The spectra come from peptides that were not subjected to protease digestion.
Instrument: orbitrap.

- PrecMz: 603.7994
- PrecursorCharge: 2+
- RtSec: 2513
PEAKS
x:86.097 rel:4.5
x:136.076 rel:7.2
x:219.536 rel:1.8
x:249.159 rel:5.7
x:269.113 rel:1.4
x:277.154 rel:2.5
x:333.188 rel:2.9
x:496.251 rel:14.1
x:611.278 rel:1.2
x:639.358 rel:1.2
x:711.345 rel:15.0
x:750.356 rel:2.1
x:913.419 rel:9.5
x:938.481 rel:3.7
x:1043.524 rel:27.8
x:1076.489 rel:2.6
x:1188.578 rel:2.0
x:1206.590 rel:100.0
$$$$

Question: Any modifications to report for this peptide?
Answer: The answer is no.

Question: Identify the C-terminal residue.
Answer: Tyrosine, i.e. Y.

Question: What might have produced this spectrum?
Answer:
#1 LYYRDARSY 0.99

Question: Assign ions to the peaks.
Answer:
* 86.097 = immonium L/I
* 136.076 = immonium Y
* 249.159 = a2
* 269.113 = y2
* 277.154 = b2
* 496.251 = y4
* 611.278 = y5
* 711.345 = b5
* 750.356 = y6-NH3
* 913.419 = y7-NH3
* 938.481 = b7
* 1206.590 = p

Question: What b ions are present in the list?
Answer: b2, b5 and b7.

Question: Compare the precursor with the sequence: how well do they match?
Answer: Compared with the calculated m/z (603.7987), the error amounts to +1.1 ppm.